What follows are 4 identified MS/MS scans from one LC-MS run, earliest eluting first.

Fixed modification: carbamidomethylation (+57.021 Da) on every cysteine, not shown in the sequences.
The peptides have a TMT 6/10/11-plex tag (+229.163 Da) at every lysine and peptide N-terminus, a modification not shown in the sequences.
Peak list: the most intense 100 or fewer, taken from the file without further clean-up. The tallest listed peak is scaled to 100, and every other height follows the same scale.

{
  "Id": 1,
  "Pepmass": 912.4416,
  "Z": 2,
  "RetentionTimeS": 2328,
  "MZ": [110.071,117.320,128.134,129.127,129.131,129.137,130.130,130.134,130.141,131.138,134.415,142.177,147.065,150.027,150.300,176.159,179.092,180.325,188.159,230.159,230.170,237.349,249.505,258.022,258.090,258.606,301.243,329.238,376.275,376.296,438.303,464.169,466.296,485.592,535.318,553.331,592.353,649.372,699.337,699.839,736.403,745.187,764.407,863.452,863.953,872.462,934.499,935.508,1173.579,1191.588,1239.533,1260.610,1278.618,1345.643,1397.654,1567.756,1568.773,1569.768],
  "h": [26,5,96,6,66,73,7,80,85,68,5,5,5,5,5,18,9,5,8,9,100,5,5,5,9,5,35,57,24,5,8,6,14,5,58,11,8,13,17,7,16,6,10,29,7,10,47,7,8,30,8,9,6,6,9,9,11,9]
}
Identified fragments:
- 376.28: y1 +K
- 592.35: y3 +SE
- 649.37: y4 +G
- 736.40: y5 +S
- 934.50: y7 +PT
- 1191.59: y9 +PC
- 329.24: b1 +V
- 466.30: b2 +H
- 1173.58: y9-H2O
- 1260.61: y10-H3PO4
- 1397.65: y11-H3PO4
- 699.34: y11-H3PO4++
- 535.32: b3-H3PO4
- 301.24: a1
- 438.30: a2
- 863.45: p-H3PO4++
- 258.09: internal-PC
- 110.07: imm(H)
- 230.17: cleaved tag
- 128.13: tag reporter
- 129.13: tag reporter
- 129.13: tag reporter
- 129.14: tag reporter
- 130.13: tag reporter
- 130.13: tag reporter
- 130.14: tag reporter
- 131.14: tag reporter
- 699.84: y11-H3PO4++ isotope
- 863.95: p-H3PO4++ isotope
- 935.51: y7 isotope
Putative peptide: VHS[+79.9663]PCPTSGSEK
Probability correct: 99%
Calculated mass: 1822.8690 Da
Matched intensity: 83%
Protein: RNA-binding region-containing protein 3 (RNPC3, Q96LT9)
Neutral mass: 1822.869 Da

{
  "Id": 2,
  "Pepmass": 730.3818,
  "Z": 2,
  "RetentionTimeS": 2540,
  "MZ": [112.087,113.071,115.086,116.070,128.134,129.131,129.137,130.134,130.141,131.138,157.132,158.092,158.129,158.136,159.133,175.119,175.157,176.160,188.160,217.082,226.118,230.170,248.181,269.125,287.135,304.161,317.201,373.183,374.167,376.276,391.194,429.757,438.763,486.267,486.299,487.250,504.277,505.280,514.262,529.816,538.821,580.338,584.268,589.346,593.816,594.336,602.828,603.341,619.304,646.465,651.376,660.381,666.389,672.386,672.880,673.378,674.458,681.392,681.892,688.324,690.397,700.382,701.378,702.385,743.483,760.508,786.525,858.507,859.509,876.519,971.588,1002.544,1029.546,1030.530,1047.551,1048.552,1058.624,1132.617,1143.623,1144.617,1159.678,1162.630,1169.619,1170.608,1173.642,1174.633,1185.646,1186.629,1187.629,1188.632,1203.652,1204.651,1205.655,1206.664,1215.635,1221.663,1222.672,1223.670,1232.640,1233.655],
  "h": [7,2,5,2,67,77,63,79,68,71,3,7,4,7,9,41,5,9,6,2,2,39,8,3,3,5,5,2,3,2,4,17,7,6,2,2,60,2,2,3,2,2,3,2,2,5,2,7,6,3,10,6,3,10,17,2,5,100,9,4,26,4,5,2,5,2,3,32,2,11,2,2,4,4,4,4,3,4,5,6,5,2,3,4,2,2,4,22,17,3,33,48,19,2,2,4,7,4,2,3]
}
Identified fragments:
- 175.12: y1 +R
- 304.16: y2 +E
- 391.19: y3 +S
- 504.28: y4 +L
- 619.30: y5 +D
- 317.20: b1 +S
- 674.46: b2 +K
- 158.09: y1-NH3
- 287.14: y2-NH3
- 373.18: y3-H2O
- 374.17: y3-NH3
- 486.27: y4-H2O
- 487.25: y4-NH3
- 688.32: y6-H3PO4
- 743.48: b3-H3PO4
- 858.51: b4-H3PO4
- 429.76: b4-H3PO4++
- 971.59: b5-H3PO4
- 486.30: b5-H3PO4++
- 1058.62: b6-H3PO4
- 529.82: b6-H3PO4++
- 594.34: b7-H3PO4++
- 646.47: a2
- 681.39: p-H3PO4++
- 217.08: internal-SE
- 112.09: imm(R-NH3)
- 230.17: cleaved tag
- 128.13: tag reporter
- 129.13: tag reporter
- 129.14: tag reporter
- 130.13: tag reporter
- 130.14: tag reporter
- 131.14: tag reporter
- 505.28: y4 isotope
- 681.89: p-H3PO4++ isotope
- 859.51: b4-H3PO4 isotope
Putative peptide: SKS[+79.9663]DLSER
Probability correct: 99%
Calculated mass: 1458.7485 Da
Matched intensity: 66%
Protein: Protein FAM110A (FAM110A, Q9BQ89)
Neutral mass: 1458.749 Da

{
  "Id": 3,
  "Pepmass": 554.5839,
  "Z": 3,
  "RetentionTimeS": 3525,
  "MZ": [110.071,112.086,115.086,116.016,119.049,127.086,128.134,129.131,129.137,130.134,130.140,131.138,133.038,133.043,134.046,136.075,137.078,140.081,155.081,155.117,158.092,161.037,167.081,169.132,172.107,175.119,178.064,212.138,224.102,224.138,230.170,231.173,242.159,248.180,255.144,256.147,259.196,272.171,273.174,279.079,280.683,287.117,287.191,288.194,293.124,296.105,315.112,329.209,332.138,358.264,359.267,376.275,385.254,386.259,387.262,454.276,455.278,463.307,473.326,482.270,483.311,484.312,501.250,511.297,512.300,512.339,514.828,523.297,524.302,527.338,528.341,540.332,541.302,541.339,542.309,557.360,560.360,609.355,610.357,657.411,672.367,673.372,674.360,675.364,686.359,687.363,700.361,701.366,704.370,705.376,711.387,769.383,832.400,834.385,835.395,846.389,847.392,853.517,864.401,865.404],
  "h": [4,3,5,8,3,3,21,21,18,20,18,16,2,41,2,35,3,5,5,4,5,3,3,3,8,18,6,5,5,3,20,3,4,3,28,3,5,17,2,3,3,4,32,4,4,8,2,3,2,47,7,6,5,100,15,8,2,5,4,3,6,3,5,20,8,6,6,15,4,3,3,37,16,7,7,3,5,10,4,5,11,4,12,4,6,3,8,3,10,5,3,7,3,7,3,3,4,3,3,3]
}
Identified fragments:
- 175.12: y1 +R
- 272.17: y2 +P
- 385.25: y3 +L
- 287.19: b1 +G
- 386.26: b2 +V
- 483.31: b3 +P
- 540.33: b4 +G
- 700.36: b5 +C
- 158.09: y1-NH3
- 255.14: y2-NH3
- 454.28: y4-H3PO4
- 541.30: y5-H3PO4
- 704.37: y6-H3PO4
- 864.40: y7-H3PO4
- 259.20: a1
- 358.26: a2
- 512.34: a4
- 672.37: a5
- 127.09: internal-PG-CO
- 155.08: internal-PG
- 315.11: internal-PGC
- 112.09: imm(R-NH3)
- 133.04: imm(C(cam))
- 136.08: imm(Y)
- 230.17: cleaved tag
- 128.13: tag reporter
- 129.13: tag reporter
- 129.14: tag reporter
- 130.13: tag reporter
- 130.14: tag reporter
- 131.14: tag reporter
- 134.05: imm(C(cam)) isotope
- 137.08: imm(Y) isotope
- 231.17: cleaved tag isotope
- 256.15: y2-NH3 isotope
- 273.17: y2 isotope
- 288.19: b1 isotope
- 359.27: a2 isotope
- 387.26: b2 isotope
- 455.28: y4-H3PO4 isotope
- 484.31: b3 isotope
- 541.34: b4 isotope
- 542.31: y5-H3PO4 isotope
- 673.37: a5 isotope
- 701.37: b5 isotope
- 705.38: y6-H3PO4 isotope
- 865.40: y7-H3PO4 isotope
Putative peptide: GVPGCCYSS[+79.9663]LPR
Probability correct: 85%
Alternative assignments: GVPGCCYS[+79.9663]SLPR (15%)
Calculated mass: 1660.7306 Da
Matched intensity: 71%
Protein: Insulin receptor substrate 2 (IRS2, Q9Y4H2)
Neutral mass: 1660.730 Da

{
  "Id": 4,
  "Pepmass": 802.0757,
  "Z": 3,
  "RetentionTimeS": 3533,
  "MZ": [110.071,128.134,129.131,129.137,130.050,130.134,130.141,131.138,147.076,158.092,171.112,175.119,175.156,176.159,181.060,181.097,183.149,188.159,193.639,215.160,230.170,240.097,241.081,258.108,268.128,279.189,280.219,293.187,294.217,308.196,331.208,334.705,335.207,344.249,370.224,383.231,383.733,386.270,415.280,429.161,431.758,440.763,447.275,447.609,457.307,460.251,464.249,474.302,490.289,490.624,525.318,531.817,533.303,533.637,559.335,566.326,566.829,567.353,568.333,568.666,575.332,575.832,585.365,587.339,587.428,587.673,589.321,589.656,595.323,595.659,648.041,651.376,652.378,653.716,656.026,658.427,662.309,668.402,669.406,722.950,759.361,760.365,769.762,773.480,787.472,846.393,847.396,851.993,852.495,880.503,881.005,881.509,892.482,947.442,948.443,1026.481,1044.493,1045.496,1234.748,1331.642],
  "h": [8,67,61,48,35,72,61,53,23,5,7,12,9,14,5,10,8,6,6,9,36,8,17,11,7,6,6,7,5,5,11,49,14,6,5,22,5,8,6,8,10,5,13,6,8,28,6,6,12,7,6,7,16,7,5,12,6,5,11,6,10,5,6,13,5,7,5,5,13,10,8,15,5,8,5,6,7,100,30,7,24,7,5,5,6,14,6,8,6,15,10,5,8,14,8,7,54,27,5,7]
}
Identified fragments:
- 175.12: y1 +R
- 331.21: y3 +VG
- 460.25: y4 +E
- 662.31: y6 +SD
- 759.36: y7 +P
- 846.39: y8 +S
- 947.44: y9 +T
- 1044.49: y10 +P
- 1331.64: y13 +SSL
- 386.27: b1 +R
- 193.64: b1++
- 457.31: b2 +A
- 585.37: b3 +Q
- 293.19: b3++
- 158.09: y1-NH3
- 1026.48: y10-H2O
- 567.35: b3-H2O
- 568.33: b3-NH3
- 668.40: b4-H3PO4
- 334.71: b4-H3PO4++
- 383.23: b5-H3PO4++
- 431.76: b6-H3PO4++
- 531.82: b8-H3PO4++
- 575.33: b9-H3PO4++
- 308.20: internal-PPI
- 429.16: internal-PSDE
- 230.17: cleaved tag
- 128.13: tag reporter
- 129.13: tag reporter
- 129.14: tag reporter
- 130.13: tag reporter
- 130.14: tag reporter
- 131.14: tag reporter
- 335.21: b4-H3PO4++ isotope
- 383.73: b5-H3PO4++ isotope
- 575.83: b9-H3PO4++ isotope
- 669.41: b4-H3PO4 isotope
- 760.37: y7 isotope
- 847.40: y8 isotope
- 948.44: y9 isotope
- 1045.50: y10 isotope
Putative peptide: RAQT[+79.9663]PPISSLPTSPSDEVGR
Probability correct: 99%
Calculated mass: 2403.1998 Da
Matched intensity: 65%
Protein: Probable E3 ubiquitin-protein ligase HERC1 (HERC1, Q15751)
Neutral mass: 2403.205 Da

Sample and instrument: The analysed material came from Homo sapiens. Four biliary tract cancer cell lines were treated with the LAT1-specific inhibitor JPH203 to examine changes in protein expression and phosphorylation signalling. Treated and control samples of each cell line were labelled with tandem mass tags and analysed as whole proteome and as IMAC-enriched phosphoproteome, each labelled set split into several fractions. The sample: strain: KKU-213; material: biliary tract cancer cells; extract: IMAC phosphopeptide enrichment. Digested with trypsin. Source instrument: Q Exactive.